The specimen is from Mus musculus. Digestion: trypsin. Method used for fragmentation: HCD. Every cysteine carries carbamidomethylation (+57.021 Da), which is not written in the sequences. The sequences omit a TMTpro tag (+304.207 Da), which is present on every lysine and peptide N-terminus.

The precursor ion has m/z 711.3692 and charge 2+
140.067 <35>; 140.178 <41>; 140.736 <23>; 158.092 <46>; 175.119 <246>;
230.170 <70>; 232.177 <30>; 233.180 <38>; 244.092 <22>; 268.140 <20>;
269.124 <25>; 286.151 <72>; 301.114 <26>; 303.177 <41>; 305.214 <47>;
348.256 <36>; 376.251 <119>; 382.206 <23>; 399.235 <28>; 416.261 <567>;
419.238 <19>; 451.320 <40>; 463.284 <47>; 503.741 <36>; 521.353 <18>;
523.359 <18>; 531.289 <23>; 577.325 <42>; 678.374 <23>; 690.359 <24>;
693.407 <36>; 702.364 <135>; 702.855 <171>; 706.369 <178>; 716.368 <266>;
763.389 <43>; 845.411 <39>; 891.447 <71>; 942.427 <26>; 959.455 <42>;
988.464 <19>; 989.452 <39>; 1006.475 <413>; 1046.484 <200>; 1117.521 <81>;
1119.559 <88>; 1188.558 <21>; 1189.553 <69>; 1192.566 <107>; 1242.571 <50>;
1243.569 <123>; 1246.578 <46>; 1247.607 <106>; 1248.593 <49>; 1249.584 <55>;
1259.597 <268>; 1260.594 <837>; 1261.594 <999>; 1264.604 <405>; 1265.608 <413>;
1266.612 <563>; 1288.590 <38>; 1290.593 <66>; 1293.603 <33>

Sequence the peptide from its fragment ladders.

Precursor: m/z 711.3692; charge: 2+; neutral mass: 1420.724 Da.

y series read C-terminus first; origin at water plus a proton (19.018):
y1 175.119: +156.101 = R
y2 303.177: +128.058 = Q
y3 416.261: +113.084 = L/I
y4 531.289: +115.028 = D
y6 716.368: +185.079 = possibly A + N, or G + Q (order not shown)
y7 845.411: +129.043 = E
y8 959.455: +114.044 = N
y9 1046.484: +87.029 = S
From the final y ion to the full peptide (MH+): 375.25 = A with the terminal +304.21

Reading from the N-terminal end, the b series starts at a proton (1.007):
b1 376.251: +375.244 = A with the terminal +304.21
b2 463.284: +87.033 = S
b3 577.325: +114.041 = N
b4 706.369: +129.044 = E
b5 763.389: +57.020 = G
b6 891.447: +128.058 = Q
b7 1006.475: +115.028 = D
b8 1119.559: +113.084 = L/I
b9 1247.607: +128.048 = Q
The gap from the last b ion to the whole peptide (MH+, less water) is 156.11, which corresponds to R

ASNEGQDLQR, calculated mass 1420.723 Da, is the peptide that was matched. The masses do not tell L from I, so that choice is not read from the ladders.

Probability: 0.99
Annotated peaks: 175.119 -> y(1), 303.177 -> y(2), 416.261 -> y(3), 531.289 -> y(4), 716.368 -> y(6), 845.411 -> y(7), 959.455 -> y(8), 1046.484 -> y(9), 376.251 -> b(1), 463.284 -> b(2), 577.325 -> b(3), 706.369 -> b(4), 763.389 -> b(5), 891.447 -> b(6), 1006.475 -> b(7), 1119.559 -> b(8), 1247.607 -> b(9), 158.092 -> y(1)-NH3, 286.151 -> y(2)-NH3, 399.235 -> y(3)-NH3, 942.427 -> y(8)-NH3, 988.464 -> b(7)-H2O, 989.452 -> b(7)-NH3, 348.256 -> a(1), 678.374 -> a(4), 702.364 -> prec-H2O++, 702.855 -> prec-NH3++, 301.114 -> internal-NEG, 305.214 -> cleaved tag